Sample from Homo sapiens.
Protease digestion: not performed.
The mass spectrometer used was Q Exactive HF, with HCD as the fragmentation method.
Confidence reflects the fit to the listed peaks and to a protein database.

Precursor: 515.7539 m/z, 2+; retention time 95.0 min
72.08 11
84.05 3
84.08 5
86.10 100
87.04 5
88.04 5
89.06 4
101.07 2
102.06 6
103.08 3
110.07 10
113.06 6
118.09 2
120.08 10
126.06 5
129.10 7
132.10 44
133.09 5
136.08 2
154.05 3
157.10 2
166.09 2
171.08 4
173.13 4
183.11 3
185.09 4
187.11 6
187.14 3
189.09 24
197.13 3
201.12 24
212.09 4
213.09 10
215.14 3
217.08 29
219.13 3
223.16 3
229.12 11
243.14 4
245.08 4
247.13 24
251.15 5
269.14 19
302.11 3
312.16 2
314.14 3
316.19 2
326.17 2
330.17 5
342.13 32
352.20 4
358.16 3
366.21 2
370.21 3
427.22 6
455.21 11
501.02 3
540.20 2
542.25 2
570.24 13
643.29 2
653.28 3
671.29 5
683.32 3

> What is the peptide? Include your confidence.
SELPDEIDI (secure, 99%)

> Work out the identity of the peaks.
{"imm L/I": 86.10, "y1": 132.10, "internal PDE": 342.13, "b2": 217.08, "y2": 247.13, "a2": 189.09, "internal PDEID": 570.24, "y2-H2O": 229.12, "internal ELPD": 455.21, "internal PD": 213.09, "imm E": 102.06, "b4": 427.22, "imm D": 88.04, "b6": 671.29, "b3": 330.17, "internal PD-CO": 185.09, "internal EL": 243.14, "internal DE": 245.08, "y6-H2O": 683.32, "b6-H2O": 653.28, "imm E-H2O": 84.05, "internal DEI": 358.16, "internal EL-CO": 215.14, "a6": 643.29, "internal LPD": 326.17, "b3-H2O": 312.16, "b5": 542.25}

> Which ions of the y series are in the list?
y1 and y2.

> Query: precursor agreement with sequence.
We calculate m/z 515.7506, so the error is +6.4 ppm.

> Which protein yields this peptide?
Spliceosome RNA helicase DDX39B (DDX39B, Q13838), residues 412 to 420.